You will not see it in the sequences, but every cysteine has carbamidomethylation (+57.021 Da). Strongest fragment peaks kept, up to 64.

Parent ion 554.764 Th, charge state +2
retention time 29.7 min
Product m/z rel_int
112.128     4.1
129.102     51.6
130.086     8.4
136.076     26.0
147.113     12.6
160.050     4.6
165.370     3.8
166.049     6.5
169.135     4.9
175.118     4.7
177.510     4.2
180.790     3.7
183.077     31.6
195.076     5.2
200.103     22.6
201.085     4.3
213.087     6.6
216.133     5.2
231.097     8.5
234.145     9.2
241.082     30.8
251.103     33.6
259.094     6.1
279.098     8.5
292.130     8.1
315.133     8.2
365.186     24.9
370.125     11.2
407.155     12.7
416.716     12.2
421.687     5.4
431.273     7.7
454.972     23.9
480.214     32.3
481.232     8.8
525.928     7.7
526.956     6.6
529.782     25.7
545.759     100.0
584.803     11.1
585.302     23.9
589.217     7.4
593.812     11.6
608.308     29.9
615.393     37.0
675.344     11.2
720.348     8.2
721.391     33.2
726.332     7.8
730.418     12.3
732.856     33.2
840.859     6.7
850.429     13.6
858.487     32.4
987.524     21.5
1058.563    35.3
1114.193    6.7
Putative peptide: EEELKDMSK
Estimated probability: 0.99
Alternative assignments: -
Formula: C45H77N11O19S | Calculated monoisotopic mass: 1107.5118 Da | Intensity explained: 43% | Cleavages seen: 7 of 8 | From protein: Cilia- and flagella-associated protein 45 (CFAP45, Q9UL16) | Residues: 188-196 | Taxon: Homo sapiens | Neutral mass: 1107.513 Da
Peak assignments:
m/z 129.10: y1-18
m/z 130.09: y1-17
m/z 147.11: y1
m/z 216.13: y2-18
m/z 231.10: a2
m/z 234.15: y2
m/z 241.08: b2-18
m/z 259.09: b2
m/z 365.19: y3
m/z 370.13: b3-18
m/z 416.72: y7-18^2+
m/z 480.21: y4
m/z 481.23: y8-18^2+
m/z 545.76: precursor-18^2+
m/z 608.31: y5
m/z 721.39: y6
m/z 726.33: b6-18
m/z 850.43: y7

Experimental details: Source species: Homo sapiens. Frag. method: HCD.